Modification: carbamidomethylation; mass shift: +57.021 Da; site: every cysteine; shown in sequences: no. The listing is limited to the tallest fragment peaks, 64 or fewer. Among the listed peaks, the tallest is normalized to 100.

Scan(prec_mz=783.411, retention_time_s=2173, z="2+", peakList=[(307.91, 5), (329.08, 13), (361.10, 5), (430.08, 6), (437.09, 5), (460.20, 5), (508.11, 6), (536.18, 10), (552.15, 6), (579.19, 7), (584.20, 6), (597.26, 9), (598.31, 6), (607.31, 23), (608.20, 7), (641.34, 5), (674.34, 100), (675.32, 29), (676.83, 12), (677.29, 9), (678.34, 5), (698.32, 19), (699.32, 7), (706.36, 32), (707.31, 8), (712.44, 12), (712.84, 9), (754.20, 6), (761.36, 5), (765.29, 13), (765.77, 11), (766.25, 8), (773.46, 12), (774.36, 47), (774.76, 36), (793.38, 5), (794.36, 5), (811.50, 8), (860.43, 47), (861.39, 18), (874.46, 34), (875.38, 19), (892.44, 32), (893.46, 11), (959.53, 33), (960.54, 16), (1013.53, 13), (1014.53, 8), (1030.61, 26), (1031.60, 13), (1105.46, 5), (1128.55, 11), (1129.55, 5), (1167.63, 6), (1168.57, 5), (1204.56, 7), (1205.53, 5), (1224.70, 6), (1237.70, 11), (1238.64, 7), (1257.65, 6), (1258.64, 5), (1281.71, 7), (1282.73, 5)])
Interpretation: AAAAGGHAVSVPFTPGR
Match confidence: confident
Modified residues: none; Elemental formula: C69H108N22O20; Monoisotopic mass: 1564.8110 Da; Share of listed intensity explained: 71%; Bonds covered: 11 of 16; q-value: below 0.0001; Observed mass: 1564.807 Da; Order not shown by the fragments: P12-T14, P15-R17
Peak labels:
329.08  y3
536.18  b7
607.31  b8
608.20  b8 M+1
641.34  y13++
674.34  y6
675.32  y6 M+1
676.83  y14++
706.36  b9
707.31  b9 M+1
712.44  y15++
773.46  y7
774.36  parent-H2O++
793.38  b10
860.43  y8
861.39  y8 M+1
874.46  b11-H2O
875.38  b11-H2O M+1
892.44  b11
893.46  b11 M+1
959.53  y9
960.54  y9 M+1
1013.53  y10-NH3
1014.53  y10-NH3 M+1
1030.61  y10
1031.60  y10 M+1
1167.63  y11
1168.57  y11 M+1
1224.70  y12
1237.70  b14
1238.64  b14 M+1
1281.71  y13
1282.73  y13 M+1

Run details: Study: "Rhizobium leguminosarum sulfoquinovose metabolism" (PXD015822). The biological source of the sample is Rhizobium cf. leguminosarum. Enzyme: trypsin. MS2 spectra: CID, acquired on LTQ Orbitrap Elite. The fragment scans are low resolution (about ±0.5 m/z).